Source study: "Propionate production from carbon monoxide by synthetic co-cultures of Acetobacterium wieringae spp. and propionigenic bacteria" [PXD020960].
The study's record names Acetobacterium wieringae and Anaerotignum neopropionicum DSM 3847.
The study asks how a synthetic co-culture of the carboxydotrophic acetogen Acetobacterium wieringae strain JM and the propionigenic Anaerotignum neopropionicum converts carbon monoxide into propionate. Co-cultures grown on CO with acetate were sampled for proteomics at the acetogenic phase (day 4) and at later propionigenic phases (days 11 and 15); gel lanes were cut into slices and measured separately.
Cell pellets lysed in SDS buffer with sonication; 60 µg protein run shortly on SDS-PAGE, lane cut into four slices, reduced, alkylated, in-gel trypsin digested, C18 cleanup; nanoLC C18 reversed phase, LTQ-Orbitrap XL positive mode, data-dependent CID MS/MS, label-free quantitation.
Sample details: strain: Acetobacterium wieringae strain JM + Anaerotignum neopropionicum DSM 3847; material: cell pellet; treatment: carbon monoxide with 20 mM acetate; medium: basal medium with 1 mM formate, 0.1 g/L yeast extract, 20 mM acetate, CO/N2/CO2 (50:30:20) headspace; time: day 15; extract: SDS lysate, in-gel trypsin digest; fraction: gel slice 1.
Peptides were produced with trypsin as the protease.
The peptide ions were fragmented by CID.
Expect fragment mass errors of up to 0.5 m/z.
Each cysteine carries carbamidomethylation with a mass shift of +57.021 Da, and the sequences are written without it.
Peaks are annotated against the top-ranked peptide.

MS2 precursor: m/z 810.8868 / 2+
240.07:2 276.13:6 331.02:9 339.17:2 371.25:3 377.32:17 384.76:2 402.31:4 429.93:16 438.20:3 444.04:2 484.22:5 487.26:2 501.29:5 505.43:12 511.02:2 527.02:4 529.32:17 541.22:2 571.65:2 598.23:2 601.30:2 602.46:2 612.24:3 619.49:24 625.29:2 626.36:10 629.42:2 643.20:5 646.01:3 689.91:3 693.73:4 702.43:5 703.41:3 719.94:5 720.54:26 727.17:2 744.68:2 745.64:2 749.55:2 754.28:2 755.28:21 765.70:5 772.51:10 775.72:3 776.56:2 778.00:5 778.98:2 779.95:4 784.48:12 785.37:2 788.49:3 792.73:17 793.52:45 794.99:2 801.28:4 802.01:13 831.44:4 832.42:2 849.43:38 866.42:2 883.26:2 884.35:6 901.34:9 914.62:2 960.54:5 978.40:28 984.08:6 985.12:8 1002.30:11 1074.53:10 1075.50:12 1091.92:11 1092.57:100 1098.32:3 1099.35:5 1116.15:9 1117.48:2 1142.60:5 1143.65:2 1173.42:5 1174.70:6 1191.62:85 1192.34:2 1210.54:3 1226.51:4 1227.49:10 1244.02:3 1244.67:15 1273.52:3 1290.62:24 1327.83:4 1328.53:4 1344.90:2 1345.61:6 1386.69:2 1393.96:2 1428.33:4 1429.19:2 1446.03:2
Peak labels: y(2) +TR = 276.13; y(3) +T = 377.32; y(4) +Q = 505.43; y(5) +N = 619.49; y(6) +T = 720.54; y(7) +E = 849.43; y(8) +E = 978.40; y(9) +N = 1092.57; y(10) +V = 1191.62; y(11) +V = 1290.62; y(11)²⁺ = 646.01; b(3) +GCL = 331.02; b(5) +VV = 529.32; b(7) +NE = 772.51; b(8) +E = 901.34; b(9) +T = 1002.30; b(11) +NQ = 1244.67; b(12) +T = 1345.61; y(7)-H2O = 831.44; y(8)-H2O = 960.54; y(9)-H2O = 1074.53; y(9)-NH3 = 1075.50; b(6)-H2O = 625.29; b(6)-NH3 = 626.36; b(7)-NH3 = 755.28; b(8)-NH3 = 884.35; b(11)-H2O = 1226.51; b(11)-NH3 = 1227.49; a(4) = 402.31; a(5) = 501.29; precursor-H2O²⁺ = 802.01
Proposed peptides:
#1 GCLVVNEETNQTTR (confidence 0.99)
Molecular formula: C64H109N21O26S
Theoretical neutral mass: 1619.7573 Da
Mass error: +1.1 ppm
Cleavages seen: 10 of 13
From protein: Glutamate synthase [NADPH] small chain (gltD, A0A136WHL3)
Organism: Anaerotignum neopropionicum
Residues whose order the peaks leave open: G1-L3, T13-R14